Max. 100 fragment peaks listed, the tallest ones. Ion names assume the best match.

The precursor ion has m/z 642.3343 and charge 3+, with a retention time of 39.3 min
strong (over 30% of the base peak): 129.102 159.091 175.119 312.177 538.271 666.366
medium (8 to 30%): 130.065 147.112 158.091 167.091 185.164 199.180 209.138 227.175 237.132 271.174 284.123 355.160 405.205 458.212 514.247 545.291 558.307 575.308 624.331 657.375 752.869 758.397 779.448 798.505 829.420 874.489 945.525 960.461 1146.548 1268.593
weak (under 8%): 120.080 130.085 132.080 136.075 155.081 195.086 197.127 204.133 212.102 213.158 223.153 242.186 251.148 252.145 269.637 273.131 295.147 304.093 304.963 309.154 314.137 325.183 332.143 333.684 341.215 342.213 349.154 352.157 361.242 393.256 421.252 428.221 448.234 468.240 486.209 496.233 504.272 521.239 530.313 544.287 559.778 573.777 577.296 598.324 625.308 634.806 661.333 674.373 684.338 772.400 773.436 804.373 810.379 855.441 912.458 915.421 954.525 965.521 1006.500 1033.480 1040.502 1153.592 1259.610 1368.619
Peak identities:
y4 538.271
y1 175.119
W immonium 159.091
y2 312.177
y5 666.366
a2 199.180
y6 779.448
b9 960.461
b2 227.175
b10 1146.548
HV-CO internal 209.138
y12^2 752.869
y10 1268.593
HV internal 237.132
b6 657.375
b8 829.420
GH-CO internal 167.091
y1-NH3 158.091
b5 558.307
GH internal 195.086
y7 965.521
y5^2 333.684
a5 530.313
a4 393.256
y4-NH3 521.239
y2-NH3 295.147
b4 421.252
b7 772.400
LK internal 242.186
y9 1153.592
y4^2 269.637
b10^2 573.777
b11 1259.610
y10^2 634.806
y11^2 684.338
N[Deamidated]GM internal 304.093
GHH internal 332.143
y9^2 577.296
HVN[Deamidated] internal 352.157
Peptide matches:
  LLGHHVN[Deamidated]GMWLKPEHR (confidence 0.99)
Mods: deamidation on N7; Theoretical neutral mass: 1923.9890 Da; Precursor error: -4.1 ppm; Matched intensity: 52%; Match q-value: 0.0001; Protein: Aldehyde dehydrogenase family 16 member A1 (Aldh16a1, Q571I9); Residues: 39-54; Protein's organism: Mus musculus; Measured neutral mass: 1923.981 Da; Order not fixed by the main ion series: G3-H4, P13-E14

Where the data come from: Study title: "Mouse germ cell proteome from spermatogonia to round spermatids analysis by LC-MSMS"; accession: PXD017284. The sample comes from Mus musculus. Experimental condition: material: male germ cells; fraction: fraction 5. The enzyme used for digestion was trypsin. Acquired on Q Exactive HF with HCD.